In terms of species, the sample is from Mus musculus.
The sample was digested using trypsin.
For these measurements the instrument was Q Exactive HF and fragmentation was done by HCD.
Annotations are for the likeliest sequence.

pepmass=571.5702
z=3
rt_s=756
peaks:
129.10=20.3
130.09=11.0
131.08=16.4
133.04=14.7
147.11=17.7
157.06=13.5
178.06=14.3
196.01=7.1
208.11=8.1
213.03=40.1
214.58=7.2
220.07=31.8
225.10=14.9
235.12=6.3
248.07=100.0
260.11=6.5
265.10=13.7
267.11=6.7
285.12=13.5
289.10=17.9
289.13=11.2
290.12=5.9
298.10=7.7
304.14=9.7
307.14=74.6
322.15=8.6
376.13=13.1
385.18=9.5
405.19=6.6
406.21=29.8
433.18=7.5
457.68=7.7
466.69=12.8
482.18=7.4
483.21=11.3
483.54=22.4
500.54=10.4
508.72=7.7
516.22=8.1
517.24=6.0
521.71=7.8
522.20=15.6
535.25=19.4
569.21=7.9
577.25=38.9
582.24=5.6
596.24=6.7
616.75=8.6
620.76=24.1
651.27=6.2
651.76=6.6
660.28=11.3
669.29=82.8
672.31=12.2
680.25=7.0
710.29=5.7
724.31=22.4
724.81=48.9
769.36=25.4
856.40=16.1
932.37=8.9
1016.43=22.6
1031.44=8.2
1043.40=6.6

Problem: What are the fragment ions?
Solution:
m/z 147.11: y1
m/z 307.14: y2
m/z 406.21: y3
m/z 535.25: y4
m/z 672.31: y5
m/z 769.36: y6
m/z 385.18: y6++
m/z 856.40: y7
m/z 1016.43: y8
m/z 508.72: y8++
m/z 577.25: y9++
m/z 620.76: y10++
m/z 669.29: y11++
m/z 248.07: b2
m/z 376.13: b3
m/z 129.10: y1-H2O
m/z 130.09: y1-NH3
m/z 289.13: y2-H2O
m/z 290.12: y2-NH3
m/z 517.24: y4-H2O
m/z 660.28: y11-H2O++
m/z 724.31: y12-H2O++
m/z 724.81: y12-NH3++
m/z 680.25: b6-NH3
m/z 220.07: a2
m/z 225.10: int SH
m/z 235.12: int PH
m/z 260.11: int VC[Carbamidomethyl]
m/z 267.11: int HE
m/z 289.10: int C[Carbamidomethyl]Q
m/z 298.10: int HC[Carbamidomethyl]
m/z 304.14: int PSH-H2O
m/z 322.15: int PSH
m/z 482.18: int PSHC[Carbamidomethyl]
m/z 569.21: int PSHC[Carbamidomethyl]S
m/z 133.04: immonium C(cam)

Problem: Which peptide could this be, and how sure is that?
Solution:
#1 SC[Carbamidomethyl]QPSHC[Carbamidomethyl]SPHEVC[Carbamidomethyl]K [99%]

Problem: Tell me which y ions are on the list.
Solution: y1, y2, y3, y4, y5, y6, y7, y8, y9, y10 and y11.

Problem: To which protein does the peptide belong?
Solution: Mucin-2 (Fcgbpl1, E9PVG8), residues 805 to 818.

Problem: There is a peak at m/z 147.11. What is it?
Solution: The peak at m/z 147.11 is y1: the last residue (K), charge 1+.

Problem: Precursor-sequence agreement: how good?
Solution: The calculated m/z is 571.5694, so the error is +1.3 ppm.